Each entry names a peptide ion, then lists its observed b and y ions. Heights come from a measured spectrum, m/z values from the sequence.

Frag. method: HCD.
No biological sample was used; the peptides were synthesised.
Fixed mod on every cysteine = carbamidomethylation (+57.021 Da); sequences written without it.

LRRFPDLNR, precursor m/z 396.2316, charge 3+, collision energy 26
175.12 : 177 y1;
213.65 : 64 b3++;
287.18 : 75 b4++;
289.16 : 58 y2;
307.67 : 110 y5++;
393.22 : 950 b6++;
402.25 : 1000 y3;
449.77 : 49 b7++;
459.25 : 66 y7++;
506.79 : 186 b8++;
517.27 : 135 y4;
614.33 : 192 y5;
761.39 : 28 y6

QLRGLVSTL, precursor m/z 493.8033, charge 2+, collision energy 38
132.10 : 1000 y1;
233.15 : 834 y2;
242.15 : 44 b2;
334.22 : 53 b6++;
398.25 : 178 b3;
455.27 : 185 b4;
568.36 : 983 b5;
667.42 : 789 b6;
745.46 : 83 y7;
754.46 : 625 b7;
855.50 : 207 b8

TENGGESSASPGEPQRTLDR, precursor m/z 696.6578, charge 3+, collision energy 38
175.12 : 797 y1;
231.10 : 496 b2;
290.15 : 22 y2;
345.14 : 48 b3;
402.16 : 21 b4;
403.23 : 19 y3;
443.25 : 365 y7++;
504.28 : 105 y4;
507.77 : 15 y8++;
536.28 : 54 y9++;
584.81 : 533 y10++;
628.32 : 388 y11++;
663.84 : 357 y12++;
707.36 : 562 y13++;
750.87 : 1000 y14++;
815.40 : 220 y15++;
843.91 : 325 y16++;
872.42 : 561 y17++;
885.49 : 47 y7;
929.44 : 507 y18++

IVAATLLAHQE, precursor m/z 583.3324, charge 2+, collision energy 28
148.06 : 21 y1;
213.16 : 1000 b2;
276.12 : 60 y2;
284.20 : 388 b3;
355.23 : 94 b4;
355.70 : 4 y6++;
406.22 : 23 y7++;
413.18 : 273 y3;
441.74 : 6 y8++;
445.78 : 1 b9++;
456.28 : 58 b5;
477.26 : 7 y9++;
484.22 : 230 y4;
509.81 : 4 b10++;
526.79 : 12 y10++;
569.37 : 43 b6;
597.30 : 212 y5;
682.45 : 11 b7;
710.38 : 147 y6;
753.49 : 4 b8;
811.43 : 238 y7;
882.47 : 183 y8;
890.55 : 8 b9;
953.51 : 807 y9;
1018.60 : 3 b10;
1052.57 : 68 y10

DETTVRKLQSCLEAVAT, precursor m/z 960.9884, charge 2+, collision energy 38
120.07 : 122 y1;
191.10 : 146 y2;
245.08 : 1000 b2;
346.12 : 294 b3;
447.17 : 105 b4;
536.29 : 86 b9++;
579.81 : 65 b10++;
659.82 : 83 b11++;
716.37 : 80 b12++;
737.91 : 104 y13++;
780.89 : 288 b13++;
816.41 : 259 b14++;
830.44 : 300 b7;
943.52 : 294 b8;
1071.58 : 315 b9;
1158.61 : 102 b10

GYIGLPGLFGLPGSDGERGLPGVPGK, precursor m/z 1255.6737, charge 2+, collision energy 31
147.11 : 48 y1;
204.13 : 101 y2;
221.09 : 98 b2;
301.19 : 1000 y3;
334.18 : 123 b3;
391.20 : 682 b4;
400.26 : 34 y4;
457.28 : 7 y5;
504.28 : 172 b5;
554.33 : 323 y6;
601.33 : 40 b6;
658.36 : 46 b7;
667.41 : 7 y7;
711.87 : 22 y15++;
724.44 : 14 y8;
771.44 : 81 b8;
796.92 : 12 y17++;
870.46 : 26 y18++;
880.54 : 34 y9;
918.51 : 54 b9;
927.00 : 11 y19++;
955.51 : 8 y20++;
975.53 : 60 b10;
1004.04 : 409 y21++;
1066.60 : 221 y11;
1088.61 : 82 b11;
1089.09 : 43 y23++;
1105.58 : 22 b23++;
1145.63 : 21 y24++;
1181.63 : 21 y12;
1182.62 : 7 b25++;
1268.66 : 16 y13;
1325.68 : 23 y14;
1422.73 : 544 y15;
1444.75 : 9 b15;
1535.82 : 35 y16;
1592.84 : 129 y17;
1739.91 : 83 y18;
1852.99 : 13 y19;
1910.01 : 19 y20;
1957.02 : 33 b20